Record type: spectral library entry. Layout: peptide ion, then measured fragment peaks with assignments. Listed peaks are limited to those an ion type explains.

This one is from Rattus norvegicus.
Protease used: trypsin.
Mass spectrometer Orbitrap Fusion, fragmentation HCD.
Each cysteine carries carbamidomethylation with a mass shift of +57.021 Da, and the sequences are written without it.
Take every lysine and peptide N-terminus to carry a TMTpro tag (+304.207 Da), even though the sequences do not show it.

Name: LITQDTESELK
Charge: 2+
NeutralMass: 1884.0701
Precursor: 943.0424
mzs: [217.082, 305.214, 345.140, 390.303, 418.298, 451.319, 503.388, 531.382, 564.404, 614.419, 632.430, 675.435, 693.447, 760.490, 780.478, 875.515, 909.521, 976.561, 1010.570, 1105.606, 1125.595, 1174.623, 1192.634, 1253.652, 1303.666, 1321.679, 1354.703, 1434.763, 1435.765, 1467.785, 1468.786]
intensities: [4, 51, 3, 45, 100, 61, 9, 49, 28, 5, 17, 3, 8, 7, 18, 24, 3, 5, 13, 10, 4, 5, 5, 3, 5, 8, 7, 3, 3, 3, 3]
ann: ["internal DT", "whole tag", "internal TQD", "a_1", "b_1", "y_1", "a_2", "b_2", "y_2", "b_3-18", "b_3", "y_3-18", "y_3", "b_4", "y_4", "b_5", "y_5", "b_6", "y_6", "b_7", "y_7", "b_8-18", "b_8", "y_8", "b_9-18", "b_9", "y_9", "b_10", "b_10 M+1", "y_10", "y_10 M+1"]
Certainty: 99%

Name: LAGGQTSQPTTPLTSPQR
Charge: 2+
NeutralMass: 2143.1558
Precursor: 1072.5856
mzs: [175.119, 211.144, 226.119, 305.214, 383.203, 390.303, 400.230, 418.298, 461.340, 470.236, 487.261, 489.335, 546.356, 588.310, 603.378, 701.394, 703.441, 731.436, 781.417, 798.446, 804.489, 814.472, 832.484, 899.493, 901.506, 919.513, 1000.540, 1029.565, 1047.573, 1080.569, 1097.593, 1225.647, 1312.684, 1413.733, 1524.761, 1598.809, 1638.808, 1655.831, 1726.868]
intensities: [13, 4, 11, 35, 22, 49, 19, 100, 5, 6, 19, 34, 16, 11, 11, 4, 8, 25, 9, 48, 4, 4, 11, 7, 8, 9, 4, 9, 21, 4, 62, 5, 14, 14, 3, 8, 4, 18, 22]
ann: ["y_1", "internal PL", "internal QP", "whole tag", "y_3-17", "a_1", "y_3", "b_1", "a_2", "y_4-17", "y_4", "b_2", "b_3", "y_5", "b_4", "y_6", "a_5", "b_5", "y_7-17", "y_7", "a_6", "b_6-18", "b_6", "y_8", "b_7-18", "b_7", "y_9", "b_8-18", "b_8", "y_10-17", "y_10", "y_11", "y_12", "y_13", "y_14-17", "y_15", "y_16-17", "y_16", "y_17"]
Certainty: 99%

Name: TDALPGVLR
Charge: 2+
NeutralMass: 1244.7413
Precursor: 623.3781
mzs: [155.081, 157.097, 157.108, 158.092, 175.119, 254.150, 271.176, 288.203, 305.214, 367.233, 406.262, 521.289, 524.319, 541.345, 592.326, 654.430, 677.416, 705.410, 725.466, 840.493, 859.483]
intensities: [18, 7, 3, 11, 47, 30, 9, 6, 14, 16, 18, 35, 31, 26, 36, 5, 7, 35, 100, 5, 9]
ann: ["internal PG", "internal GV", "y_1-18", "y_1-17", "y_1", "internal PGV", "y_5^2+", "y_2", "whole tag", "internal LPGV", "b_1", "b_2", "y_5-17", "y_5", "b_3", "y_6", "a_4", "b_4", "y_7", "y_8", "b_6"]
Certainty: 99%

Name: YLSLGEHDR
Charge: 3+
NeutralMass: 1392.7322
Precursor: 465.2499
mzs: [136.076, 175.119, 214.106, 290.146, 305.214, 427.204, 440.283, 468.277, 556.247, 581.361, 613.269, 650.383, 668.393, 726.351, 813.387]
intensities: [10, 76, 12, 15, 42, 32, 39, 100, 8, 42, 65, 32, 30, 14, 14]
ann: ["Y immonium", "y_1", "y_3^2+", "y_2", "whole tag", "y_3", "a_1", "b_1", "y_4", "b_2", "y_5", "b_3-18", "b_3", "y_6", "y_7"]
Certainty: 99%